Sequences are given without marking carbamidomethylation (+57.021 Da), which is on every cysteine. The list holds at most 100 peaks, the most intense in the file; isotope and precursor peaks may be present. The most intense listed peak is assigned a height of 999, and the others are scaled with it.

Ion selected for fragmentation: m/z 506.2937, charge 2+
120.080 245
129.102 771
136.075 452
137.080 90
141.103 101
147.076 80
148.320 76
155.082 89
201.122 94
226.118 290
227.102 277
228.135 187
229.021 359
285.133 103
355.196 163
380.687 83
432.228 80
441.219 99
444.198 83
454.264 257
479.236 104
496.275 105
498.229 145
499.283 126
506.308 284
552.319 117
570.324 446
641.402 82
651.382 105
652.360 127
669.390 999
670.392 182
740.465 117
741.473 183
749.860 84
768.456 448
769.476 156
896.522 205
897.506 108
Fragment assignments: 226.12 (y(2)-H2O), 227.10 (y(2)-NH3), 355.20 (int PSVA), 454.26 (int PSVAV), 496.28 (y(5)-NH3), 499.28 (b(5)), 552.32 (b(6)-H2O), 570.32 (b(6)), 651.38 (b(7)-H2O), 652.36 (b(7)-NH3), 669.39 (b(7)), 670.39 (b(7) iso1), 740.47 (a(8)), 768.46 (b(8)), 896.52 (b(9))
Putative peptide: KSPSVAVVQP [secure, 99%]
Mods: none | Molecular formula: C45H78N12O14 | Monoisotopic mass: 1010.5760 Da | Matched intensity: 49% | Bond coverage: 5 of 9 | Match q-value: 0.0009 | Neutral mass: 1010.573 Da | Order taken from the database: K1-V5

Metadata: Organism: Homo sapiens. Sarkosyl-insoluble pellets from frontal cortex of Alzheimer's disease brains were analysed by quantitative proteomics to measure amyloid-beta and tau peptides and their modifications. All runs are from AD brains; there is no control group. Experimental condition: material: frontal cortex; clinical group: Alzheimer's disease. The protease here was Lys-N. Note that the data were acquired on Orbitrap Eclipse with HCD fragmentation.